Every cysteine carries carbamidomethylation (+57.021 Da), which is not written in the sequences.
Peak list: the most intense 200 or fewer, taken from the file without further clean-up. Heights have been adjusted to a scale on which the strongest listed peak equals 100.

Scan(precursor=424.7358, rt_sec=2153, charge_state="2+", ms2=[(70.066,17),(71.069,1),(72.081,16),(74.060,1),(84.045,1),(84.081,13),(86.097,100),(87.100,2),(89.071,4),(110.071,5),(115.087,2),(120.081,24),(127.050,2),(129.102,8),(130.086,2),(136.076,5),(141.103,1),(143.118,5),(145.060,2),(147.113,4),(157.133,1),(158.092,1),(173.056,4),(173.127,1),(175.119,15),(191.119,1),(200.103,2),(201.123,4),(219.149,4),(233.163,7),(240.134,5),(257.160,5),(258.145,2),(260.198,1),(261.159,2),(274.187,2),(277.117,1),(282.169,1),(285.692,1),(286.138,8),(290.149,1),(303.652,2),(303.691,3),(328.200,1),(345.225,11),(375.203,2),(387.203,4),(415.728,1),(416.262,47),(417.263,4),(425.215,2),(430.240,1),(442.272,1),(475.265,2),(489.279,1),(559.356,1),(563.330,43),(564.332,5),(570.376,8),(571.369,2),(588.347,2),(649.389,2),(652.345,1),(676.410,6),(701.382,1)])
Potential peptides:
- GDLFAAVR 99%
Modified residues: none | Backbone bonds with an ion: 6 of 7 | Measured neutral mass: 847.457 Da
Explained peaks: Imm-L/I 86.097; y4 416.262; y5 563.330; Imm-F 120.081; Imm-V 72.081; y1 175.119; y3 345.225; b3 286.138; internal-LF-CO 233.163; y6 676.410; y5+i 564.332; y2-NH3 257.160; b2 173.056; y4+i 417.263; Imm-L/I+i 87.100; a2 145.060; y2 274.187; internal-LF 261.159; a3 258.145; internal-FAA 290.149; p-H2O^2 415.728; y3-NH3 328.200; y1-NH3 158.092; y5^2 282.169

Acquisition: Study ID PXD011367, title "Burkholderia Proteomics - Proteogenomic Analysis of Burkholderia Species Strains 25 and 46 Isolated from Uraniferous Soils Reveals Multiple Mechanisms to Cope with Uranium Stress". The sample was prepared from Burkholderia sp. H5.7(2011). Sample details: strain: SRS-46; genome: SAMN08567954; material: cells; treatment: uranyl nitrate; dose: 1000 µM uranium; time: 1 day; medium: 4 M medium with 0.04% yeast extract. Peptides were produced with trypsin as the protease. The peptides were measured on Q Exactive.